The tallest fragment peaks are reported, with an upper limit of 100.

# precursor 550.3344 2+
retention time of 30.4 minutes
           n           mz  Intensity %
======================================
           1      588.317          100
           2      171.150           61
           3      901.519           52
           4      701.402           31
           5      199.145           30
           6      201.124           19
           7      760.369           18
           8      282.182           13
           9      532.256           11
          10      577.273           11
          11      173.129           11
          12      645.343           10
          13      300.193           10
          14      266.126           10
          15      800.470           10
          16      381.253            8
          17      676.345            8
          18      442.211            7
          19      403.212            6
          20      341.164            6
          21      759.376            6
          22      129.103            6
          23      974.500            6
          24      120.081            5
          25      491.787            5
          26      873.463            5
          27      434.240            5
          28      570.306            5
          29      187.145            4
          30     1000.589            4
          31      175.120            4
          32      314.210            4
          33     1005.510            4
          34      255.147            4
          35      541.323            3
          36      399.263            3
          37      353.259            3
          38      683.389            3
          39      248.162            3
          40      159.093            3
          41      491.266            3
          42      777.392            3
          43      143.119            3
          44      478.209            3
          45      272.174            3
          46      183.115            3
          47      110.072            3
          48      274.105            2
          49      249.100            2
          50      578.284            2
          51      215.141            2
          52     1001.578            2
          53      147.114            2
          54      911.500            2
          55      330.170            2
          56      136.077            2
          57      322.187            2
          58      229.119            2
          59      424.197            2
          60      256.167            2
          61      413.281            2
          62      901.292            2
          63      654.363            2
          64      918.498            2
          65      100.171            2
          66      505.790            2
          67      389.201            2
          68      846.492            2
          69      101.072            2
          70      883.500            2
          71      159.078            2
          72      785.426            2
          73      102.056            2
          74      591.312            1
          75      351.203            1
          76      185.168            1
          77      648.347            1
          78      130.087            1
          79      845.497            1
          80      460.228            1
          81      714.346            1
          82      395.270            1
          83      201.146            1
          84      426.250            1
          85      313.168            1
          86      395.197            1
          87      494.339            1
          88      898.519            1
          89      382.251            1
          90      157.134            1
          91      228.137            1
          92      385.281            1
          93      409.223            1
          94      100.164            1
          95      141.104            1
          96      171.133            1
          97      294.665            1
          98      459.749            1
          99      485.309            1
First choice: VVTVIPGWTK (0.99)
Mods: none; Error: +9.6 ppm; Share of listed intensity explained: 67%; Measured neutral mass: 1098.654 Da
Assignments: 129.103 [y(1)-H2O], 130.087 [y(1)-NH3], 147.114 [y(1)], 159.093 [imm. W], 171.150 [a(2)], 173.129 [VT-CO internal], 183.115 [VT-H2O internal], 199.145 [b(2)], 201.124 [VT internal], 248.162 [y(2)], 282.182 [b(3)-H2O], 294.665 [y(5)++], 300.193 [b(3)], 314.210 [TVI internal], 341.164 [PGW internal], 351.203 [y(6)++], 381.253 [b(4)-H2O], 399.263 [b(4)], 413.281 [VTVI internal], 434.240 [y(3)], 442.211 [PGWT internal], 491.266 [y(4)], 491.787 [y(9)-H2O++], 494.339 [b(5)-H2O], 541.323 [prec-H2O++], 570.306 [y(5)-H2O], 588.317 [y(5)], 683.389 [y(6)-H2O], 701.402 [y(6)], 800.470 [y(7)], 883.500 [y(8)-H2O], 901.519 [y(8)], 1000.589 [y(9)]
Probable second peptide in the scan: HQPDVVTLDIEMPR, charge 3, m/z 550.62; its peaks: 175.120 [y(1)], 266.126 [b(2)], 272.174 [y(2)], 403.212 [y(3)], 478.209 [b(4)], 532.256 [y(4)], 577.273 [b(5)], 645.343 [y(5)], 676.345 [b(6)], 760.369 [y(6)], 777.392 [b(7)], 974.500 [y(8)], 1005.510 [b(9)]

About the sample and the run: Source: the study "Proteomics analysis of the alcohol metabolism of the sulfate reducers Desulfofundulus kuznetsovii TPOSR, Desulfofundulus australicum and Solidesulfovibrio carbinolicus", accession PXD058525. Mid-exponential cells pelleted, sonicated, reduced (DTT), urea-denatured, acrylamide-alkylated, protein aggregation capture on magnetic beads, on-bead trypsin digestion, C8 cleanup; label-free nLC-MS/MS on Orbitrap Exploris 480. The sample: material: cells; genotype: wild type; treatment: electron donor: methanol; dose: 20 mM; medium: sulfate basal medium with cobalt and vitamin B12; time: mid-exponential phase. Cleavage enzyme: trypsin. Mass spectrometer: Orbitrap Exploris 480. Fragmentation method: HCD.